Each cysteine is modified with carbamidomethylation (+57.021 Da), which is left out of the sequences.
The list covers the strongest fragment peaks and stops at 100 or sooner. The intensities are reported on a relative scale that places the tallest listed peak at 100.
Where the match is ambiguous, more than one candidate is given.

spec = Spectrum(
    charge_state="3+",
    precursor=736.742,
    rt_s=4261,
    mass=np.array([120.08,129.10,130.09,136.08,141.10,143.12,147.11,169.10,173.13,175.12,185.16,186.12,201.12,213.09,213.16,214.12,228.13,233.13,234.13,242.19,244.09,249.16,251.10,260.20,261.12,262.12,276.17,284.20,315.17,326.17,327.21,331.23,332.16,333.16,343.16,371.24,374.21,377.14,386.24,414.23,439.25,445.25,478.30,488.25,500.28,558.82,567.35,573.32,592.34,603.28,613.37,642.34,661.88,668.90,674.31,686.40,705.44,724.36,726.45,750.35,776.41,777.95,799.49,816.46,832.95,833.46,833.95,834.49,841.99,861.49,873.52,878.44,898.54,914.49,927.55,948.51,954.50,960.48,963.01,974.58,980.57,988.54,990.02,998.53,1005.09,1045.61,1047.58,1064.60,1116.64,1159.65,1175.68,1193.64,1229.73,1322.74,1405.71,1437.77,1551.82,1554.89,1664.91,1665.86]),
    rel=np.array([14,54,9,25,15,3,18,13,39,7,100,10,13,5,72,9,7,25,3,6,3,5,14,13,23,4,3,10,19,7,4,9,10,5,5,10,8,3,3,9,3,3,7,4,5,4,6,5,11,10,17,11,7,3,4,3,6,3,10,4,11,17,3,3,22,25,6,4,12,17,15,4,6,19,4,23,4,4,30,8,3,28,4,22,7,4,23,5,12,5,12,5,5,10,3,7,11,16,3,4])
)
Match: IVAPYLNDFKVDQINFALK - 0.99
Mods: none
Explained intensity: 61%
Cleavages seen: 16 of 18
Observed mass: 2207.204 Da
Order not shown by the fragments: I1-V2, D12-Q13
Peaks accounted for: 120.08 = imm. F; 129.10 = y1-H2O; 130.09 = y1-NH3; 136.08 = imm. Y; 141.10 = internal-AP-CO; 147.11 = y1; 169.10 = internal-AP; 185.16 = a2; 213.16 = b2; 228.13 = internal-LN; 233.13 = internal-PY-CO; 242.19 = y2-H2O; 244.09 = internal-DQ; 260.20 = y2; 261.12 = internal-PY; 276.17 = internal-FK; 284.20 = b3; 331.23 = y3; 332.16 = internal-APY; 333.16 = internal-NFA; 343.16 = internal-LND; 374.21 = internal-PYL; 377.14 = internal-NDF; 445.25 = internal-APYL; 478.30 = y4; 488.25 = internal-PYLN; 592.34 = y5; 603.28 = internal-PYLND; 642.34 = y16(3+); 661.88 = y11(2+); 705.44 = y6; 750.35 = internal-PYLNDF; 776.41 = y13(2+); 816.46 = y7-NH3; 832.95 = y14(2+); 914.49 = y15(2+); 948.51 = y8; 954.50 = y16-NH3(2+); 963.01 = y16(2+); 990.02 = y17-NH3(2+); 998.53 = y17(2+); 1047.58 = y9; 1175.68 = y10; 1322.74 = y11; 1437.77 = y12; 1551.82 = y13; 1664.91 = y14

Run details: Sample conditions: organism: Metallosphaera javensis and Candidatus Micrarchaeota ARM-1; material: whole cells; treatment: co-culture with symbiont ARM-1. The sample was digested using trypsin. Instrument: Orbitrap Exploris 480; fragmentation: HCD.